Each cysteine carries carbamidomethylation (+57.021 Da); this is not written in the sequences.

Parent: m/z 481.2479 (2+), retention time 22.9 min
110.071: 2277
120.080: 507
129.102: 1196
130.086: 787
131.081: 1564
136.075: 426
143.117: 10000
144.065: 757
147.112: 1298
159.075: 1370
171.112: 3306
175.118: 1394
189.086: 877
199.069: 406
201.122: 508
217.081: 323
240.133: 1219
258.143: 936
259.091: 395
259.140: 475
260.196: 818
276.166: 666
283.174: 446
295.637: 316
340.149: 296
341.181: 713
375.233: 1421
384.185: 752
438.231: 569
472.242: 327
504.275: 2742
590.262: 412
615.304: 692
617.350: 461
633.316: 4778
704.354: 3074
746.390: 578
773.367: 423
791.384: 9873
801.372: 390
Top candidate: GLSAEEVTR
Confidence: 99%
Alternatives: n/a
Explained intensity: 76%
From protein: Transcription factor MafF (MAFF, Q9ULX9)
Residues: 43-51
Organism: Homo sapiens
Stretches of unproven order: G1-L2
Peak annotations:
| m/z | ion |
|---|---|
| 175.12 | y1 |
| 276.17 | y2 |
| 375.23 | y3 |
| 504.28 | y4 |
| 633.32 | y5 |
| 704.35 | y6 |
| 791.38 | y7 |
| 171.11 | b2 |
| 258.14 | b3 |
| 259.14 | y2-NH3 |
| 615.30 | y5-H2O |
| 773.37 | y7-H2O |
| 240.13 | b3-H2O |
| 143.12 | a2 |
| 472.24 | precursor-H2O(2+) |
| 131.08 | int SA-CO |
| 159.08 | int SA |
| 201.12 | int LS |
| 259.09 | int EE |

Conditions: The biological material was derived from Homo sapiens. The sample: strain: A549; material: cell lysate immunoprecipitate; extract: anti-FLAG immunoprecipitation. Enzyme: trypsin. Recorded with HCD fragmentation (instrument: Orbitrap Exploris 480).